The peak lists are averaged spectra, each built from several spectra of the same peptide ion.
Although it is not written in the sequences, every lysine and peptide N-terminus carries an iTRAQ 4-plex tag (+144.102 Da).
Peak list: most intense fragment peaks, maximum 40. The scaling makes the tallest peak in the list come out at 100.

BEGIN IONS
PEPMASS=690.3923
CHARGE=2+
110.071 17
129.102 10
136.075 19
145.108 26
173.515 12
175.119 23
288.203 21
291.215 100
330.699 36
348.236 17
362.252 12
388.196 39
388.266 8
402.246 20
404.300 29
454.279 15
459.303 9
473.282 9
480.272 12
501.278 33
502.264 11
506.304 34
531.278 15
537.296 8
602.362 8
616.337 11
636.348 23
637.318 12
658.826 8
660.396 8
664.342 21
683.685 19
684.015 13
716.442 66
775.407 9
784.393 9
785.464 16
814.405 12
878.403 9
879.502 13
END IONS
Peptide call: QDLYPISQK
Certainty: 99%
Mods: only the fixed ones
Formula: C57[13C]6H102N14[15N]2O18
Share of listed intensity explained: 52%
Stretches of unproven order: Q1-D2, P5-I6, S7-Q8
Assigned peaks:
mz,ion
291.215,y1
716.442,y5
388.196,b2
506.304,y3
501.278,b3
145.108,tag ion
636.348,a4
664.342,b4
402.246,y2-NH3
136.075,Imm-Y
879.502,y6
473.282,a3
602.362,y4-NH3

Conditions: Source species: Plasmodium falciparum. The fragments were produced by HCD.